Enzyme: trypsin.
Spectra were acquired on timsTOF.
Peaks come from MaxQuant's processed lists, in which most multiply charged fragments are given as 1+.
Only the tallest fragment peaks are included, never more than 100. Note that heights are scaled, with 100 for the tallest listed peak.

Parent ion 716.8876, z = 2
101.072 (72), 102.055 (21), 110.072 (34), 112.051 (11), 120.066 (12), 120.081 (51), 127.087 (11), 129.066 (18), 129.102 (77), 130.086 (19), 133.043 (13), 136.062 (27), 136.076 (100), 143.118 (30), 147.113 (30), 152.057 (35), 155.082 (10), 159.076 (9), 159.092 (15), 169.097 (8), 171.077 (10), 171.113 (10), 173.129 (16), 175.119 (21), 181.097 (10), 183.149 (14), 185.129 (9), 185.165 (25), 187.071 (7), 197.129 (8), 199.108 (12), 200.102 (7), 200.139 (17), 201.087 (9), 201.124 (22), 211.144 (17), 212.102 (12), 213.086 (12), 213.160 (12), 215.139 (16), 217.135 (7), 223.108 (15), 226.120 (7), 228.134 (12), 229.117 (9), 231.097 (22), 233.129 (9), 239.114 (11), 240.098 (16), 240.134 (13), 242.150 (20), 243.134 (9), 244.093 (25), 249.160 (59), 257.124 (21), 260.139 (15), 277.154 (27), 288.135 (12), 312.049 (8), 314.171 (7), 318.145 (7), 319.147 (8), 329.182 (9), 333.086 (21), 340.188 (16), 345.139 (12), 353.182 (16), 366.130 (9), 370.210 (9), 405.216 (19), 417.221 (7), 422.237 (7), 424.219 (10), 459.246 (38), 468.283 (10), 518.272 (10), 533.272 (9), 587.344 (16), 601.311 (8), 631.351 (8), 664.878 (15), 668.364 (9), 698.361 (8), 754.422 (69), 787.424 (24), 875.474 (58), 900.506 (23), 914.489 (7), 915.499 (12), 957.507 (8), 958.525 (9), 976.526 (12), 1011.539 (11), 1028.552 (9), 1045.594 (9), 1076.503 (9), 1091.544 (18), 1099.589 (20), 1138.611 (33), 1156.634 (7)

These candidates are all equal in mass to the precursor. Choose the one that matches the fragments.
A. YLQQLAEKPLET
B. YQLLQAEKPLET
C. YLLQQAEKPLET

Option A.

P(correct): 0.99
Explained peaks: imm(Y) (136.076) | imm(Q) (101.072) | a_2 (249.160) | y_4 (459.246) | y_10-H2O (1138.611) | b_2 (277.154) | y_7 (787.424) | y_8 (900.506) | y_2-H2O (231.097) | y_1-H2O (102.055) | b_3 (405.216) | PLE internal (340.188) | y_5 (587.344) | y_1 (120.066) | y_9-NH3 (1011.539) | EKPL internal (468.283) | y_9 (1028.552) | LQQ internal (370.210) | AEK internal (329.182) | b_4 (533.272) | y_6-H2O (698.361) | b_8-NH3 (957.507) | y_10 (1156.634) | LAE internal (314.171)